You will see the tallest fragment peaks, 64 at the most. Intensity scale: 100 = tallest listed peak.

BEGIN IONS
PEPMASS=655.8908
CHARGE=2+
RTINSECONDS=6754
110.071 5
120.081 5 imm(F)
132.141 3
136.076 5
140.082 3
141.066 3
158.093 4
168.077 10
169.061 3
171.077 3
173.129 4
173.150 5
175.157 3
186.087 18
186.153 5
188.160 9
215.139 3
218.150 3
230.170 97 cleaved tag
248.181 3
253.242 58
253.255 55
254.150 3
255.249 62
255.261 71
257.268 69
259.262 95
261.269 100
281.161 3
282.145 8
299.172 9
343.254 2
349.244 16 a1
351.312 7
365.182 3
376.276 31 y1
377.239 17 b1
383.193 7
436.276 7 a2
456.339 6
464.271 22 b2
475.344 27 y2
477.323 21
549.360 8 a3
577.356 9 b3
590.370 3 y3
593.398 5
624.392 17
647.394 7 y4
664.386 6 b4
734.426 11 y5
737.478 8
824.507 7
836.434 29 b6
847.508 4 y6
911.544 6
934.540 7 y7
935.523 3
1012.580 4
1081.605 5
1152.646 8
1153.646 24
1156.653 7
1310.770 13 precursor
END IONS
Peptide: [+229.1629]-FSLSGDVK[+229.1629] (99%)
Mods: a TMT 6/10/11-plex tag on the N-terminus and a TMT 6/10/11-plex tag on K8; Calculated mass: 1309.7647 Da; Precursor neutral mass: 1309.767 Da

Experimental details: Material from Mytilus galloprovincialis was analysed. Sample conditions: material: oocytes; multiplexed conditions: seawater control, DMSO 1.5 M, ethylene glycol 1.5 M, each cryoprotectant with flash freezing or monitored slow freezing; fraction: 6. enzyme=trypsin. The instrument was LTQ Orbitrap Elite.